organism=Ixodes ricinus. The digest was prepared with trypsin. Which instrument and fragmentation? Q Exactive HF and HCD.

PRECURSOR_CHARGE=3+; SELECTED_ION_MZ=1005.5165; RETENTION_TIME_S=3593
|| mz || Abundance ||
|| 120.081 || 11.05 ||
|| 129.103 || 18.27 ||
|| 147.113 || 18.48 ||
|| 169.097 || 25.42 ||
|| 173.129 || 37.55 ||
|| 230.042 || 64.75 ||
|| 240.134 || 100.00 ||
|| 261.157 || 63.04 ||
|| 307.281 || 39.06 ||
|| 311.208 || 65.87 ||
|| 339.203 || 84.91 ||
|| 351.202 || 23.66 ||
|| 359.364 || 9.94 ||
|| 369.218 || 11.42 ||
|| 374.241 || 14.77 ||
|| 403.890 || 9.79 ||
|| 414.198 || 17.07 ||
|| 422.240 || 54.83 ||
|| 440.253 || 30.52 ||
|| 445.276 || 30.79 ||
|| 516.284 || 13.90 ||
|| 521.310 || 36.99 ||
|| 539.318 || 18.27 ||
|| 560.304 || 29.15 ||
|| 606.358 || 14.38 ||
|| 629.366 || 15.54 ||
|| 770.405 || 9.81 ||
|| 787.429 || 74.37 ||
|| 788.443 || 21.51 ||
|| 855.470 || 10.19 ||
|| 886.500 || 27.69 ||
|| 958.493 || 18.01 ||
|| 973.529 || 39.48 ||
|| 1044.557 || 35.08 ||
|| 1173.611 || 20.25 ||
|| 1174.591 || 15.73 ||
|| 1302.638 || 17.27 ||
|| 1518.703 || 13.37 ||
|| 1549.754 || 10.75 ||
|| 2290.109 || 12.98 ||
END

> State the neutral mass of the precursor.
3013.528 Da; that is (m/z − 1.00728) times 3.

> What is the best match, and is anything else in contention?
TVPAAVPGITFLSGGQSEEEASVNLDAINK (near certain)

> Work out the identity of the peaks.
  240.134 int(PAA)
  339.203 int(VPAA)
  787.429 y7
  261.157 y2
  422.240 b5-H2O
  973.529 y9
  173.129 a2
  521.310 b6-H2O
  1044.557 y10
  445.276 y4
  440.253 b5
  560.304 y5
  886.500 y8
  169.097 int(PA)
  351.202 b4-H2O
  1173.611 y11
  147.113 y1
  129.103 y1-H2O
  539.318 b6
  1302.638 y12
  414.198 int(NLDA)
  629.366 int(PGITFL)
  374.241 y3
  516.284 int(PGITF)
  1518.703 y14
  369.218 b4
  120.081 immonium F
  770.405 y7-NH3

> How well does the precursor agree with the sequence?
Referenced to the computed m/z of 1005.5154, the error is +1.1 ppm.

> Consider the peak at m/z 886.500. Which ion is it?
Identity of m/z 886.500: y8 - the last 8 residues (VNLDAINK), charge 1+.

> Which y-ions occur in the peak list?
y1, y2, y3, y4, y5, y7, y8, y9, y10, y11, y12 and y14.